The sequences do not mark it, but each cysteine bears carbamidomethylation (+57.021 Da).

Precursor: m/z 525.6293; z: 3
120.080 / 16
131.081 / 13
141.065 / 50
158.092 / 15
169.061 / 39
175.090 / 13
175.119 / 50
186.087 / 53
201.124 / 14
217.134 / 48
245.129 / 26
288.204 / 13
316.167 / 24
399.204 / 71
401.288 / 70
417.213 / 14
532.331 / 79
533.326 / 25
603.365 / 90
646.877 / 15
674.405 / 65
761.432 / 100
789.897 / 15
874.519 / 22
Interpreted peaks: y1 175.12; y2 288.20; y3 401.29; y4 532.33; y5 603.37; y6 674.41; y7 761.43; y8 874.52; y12^2 646.88; b2 186.09; b2-NH3 169.06; a2 158.09; int. TV 201.12; int. PF-CO 217.13; int. PF 245.13; int. PFA 316.17; int. PFAT 417.21; Imm-F 120.08
Rank 1: ANPFATVLSAAMLLR (confidence 0.99)
Formula: C71H119N19O19S
Theoretical neutral mass: 1573.8650 Da
Backbone bonds with an ion: 10 of 14
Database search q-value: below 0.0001

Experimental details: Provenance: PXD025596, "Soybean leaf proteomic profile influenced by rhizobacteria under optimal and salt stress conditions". Species: Glycine max. Recorded for this sample: material: leaf; setting: growth chamber, vermiculite; time: 28 days after planting. Digestion: trypsin. The instrument was Q Exactive HF.